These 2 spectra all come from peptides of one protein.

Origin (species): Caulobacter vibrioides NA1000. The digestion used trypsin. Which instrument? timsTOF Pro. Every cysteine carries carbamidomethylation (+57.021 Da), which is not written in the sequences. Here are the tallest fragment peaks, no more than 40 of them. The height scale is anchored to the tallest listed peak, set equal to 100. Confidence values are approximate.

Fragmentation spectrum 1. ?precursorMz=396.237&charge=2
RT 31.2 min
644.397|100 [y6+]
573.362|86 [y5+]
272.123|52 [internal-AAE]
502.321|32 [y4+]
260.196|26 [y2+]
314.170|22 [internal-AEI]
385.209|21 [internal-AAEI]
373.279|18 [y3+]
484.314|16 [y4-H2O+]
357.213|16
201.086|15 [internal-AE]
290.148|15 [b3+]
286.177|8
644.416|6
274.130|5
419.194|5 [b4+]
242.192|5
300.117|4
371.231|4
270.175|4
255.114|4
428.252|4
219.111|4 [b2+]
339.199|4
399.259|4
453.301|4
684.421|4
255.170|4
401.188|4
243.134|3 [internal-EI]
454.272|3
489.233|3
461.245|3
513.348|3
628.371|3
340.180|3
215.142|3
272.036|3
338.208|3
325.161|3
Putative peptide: FAAEILK (confidence 0.99)

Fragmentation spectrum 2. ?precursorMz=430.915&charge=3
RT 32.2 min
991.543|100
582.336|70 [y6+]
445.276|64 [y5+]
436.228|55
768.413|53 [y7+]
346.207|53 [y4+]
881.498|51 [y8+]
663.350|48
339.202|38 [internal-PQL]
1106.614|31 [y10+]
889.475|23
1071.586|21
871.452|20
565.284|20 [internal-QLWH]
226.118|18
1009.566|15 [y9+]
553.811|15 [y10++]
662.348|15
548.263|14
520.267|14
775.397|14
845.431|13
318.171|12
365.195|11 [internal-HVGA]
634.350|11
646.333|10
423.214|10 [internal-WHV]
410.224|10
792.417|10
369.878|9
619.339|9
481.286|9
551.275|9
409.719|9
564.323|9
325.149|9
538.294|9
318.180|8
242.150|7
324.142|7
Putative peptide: IAPQLWHVGAAK (confidence 0.99)

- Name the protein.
  Old yellow enzyme (OYE)-family NADH:flavin oxidoreductase (CCNA_02213, A0A0H3C8H7).

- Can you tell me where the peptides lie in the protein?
  IAPQLWHVGAAK (99-110), FAAEILK (199-205).

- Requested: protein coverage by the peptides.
  5% (19 of 363 residues).